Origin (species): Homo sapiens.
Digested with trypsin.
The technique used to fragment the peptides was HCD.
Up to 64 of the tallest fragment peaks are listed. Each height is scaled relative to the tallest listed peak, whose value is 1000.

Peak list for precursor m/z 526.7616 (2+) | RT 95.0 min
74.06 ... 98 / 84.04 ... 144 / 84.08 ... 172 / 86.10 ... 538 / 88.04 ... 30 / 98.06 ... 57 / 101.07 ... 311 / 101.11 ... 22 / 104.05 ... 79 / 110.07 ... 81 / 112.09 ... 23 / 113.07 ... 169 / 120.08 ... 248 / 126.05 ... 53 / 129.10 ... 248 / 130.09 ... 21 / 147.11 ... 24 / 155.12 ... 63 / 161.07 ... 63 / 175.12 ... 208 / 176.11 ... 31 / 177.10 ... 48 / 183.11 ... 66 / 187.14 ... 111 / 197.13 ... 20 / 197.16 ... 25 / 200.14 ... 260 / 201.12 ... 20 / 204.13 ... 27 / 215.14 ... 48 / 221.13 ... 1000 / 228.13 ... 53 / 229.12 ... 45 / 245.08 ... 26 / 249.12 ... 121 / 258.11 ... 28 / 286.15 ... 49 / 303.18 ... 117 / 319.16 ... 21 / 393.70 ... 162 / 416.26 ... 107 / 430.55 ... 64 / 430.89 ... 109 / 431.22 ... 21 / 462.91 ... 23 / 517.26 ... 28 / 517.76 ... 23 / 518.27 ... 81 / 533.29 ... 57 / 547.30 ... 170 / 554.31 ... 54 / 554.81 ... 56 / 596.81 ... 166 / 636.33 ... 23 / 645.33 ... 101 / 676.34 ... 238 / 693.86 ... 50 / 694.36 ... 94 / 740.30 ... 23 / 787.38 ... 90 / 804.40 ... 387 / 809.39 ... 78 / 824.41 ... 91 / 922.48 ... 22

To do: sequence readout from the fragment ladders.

Given a precursor m/z of 526.7616 and a charge of 2+, the neutral mass equals 1051.509 Da.

y series, reading in from the C-terminus, initial value water plus a proton (19.018):
y1 175.12: +156.10 = R
y2 303.18: +128.06 = Q
y3 416.26: +113.08 = L/I
y4 547.30: +131.04 = M
y5 676.34: +129.04 = E
y6 804.40: +128.06 = Q
Whole peptide (MH+) minus the last y ion: 248.12 = tentatively F + T, order unknown

What the steps support is <248.12>QEMLQR; they leave the rest open. L is written for L/I.

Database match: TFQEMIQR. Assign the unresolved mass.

Gap 248.12 -> TF (248.116)
The whole peptide comes to 1051.512 Da, against 1051.509 measured.

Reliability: 99%
Peaks accounted for: 175.12: y1 | 303.18: y2 | 416.26: y3 | 547.30: y4 | 676.34: y5 | 804.40: y6 | 249.12: b2 | 286.15: y2-17 | 787.38: y6-17 | 393.70: y6-18^2+ | 74.06: a1 | 221.13: a2 | 517.76: precursor-18^2+ | 258.11: int QE | 84.04: Imm-E-18 | 86.10: Imm-L/I | 101.07: Imm-Q | 104.05: Imm-M | 112.09: Imm-R-17 | 120.08: Imm-F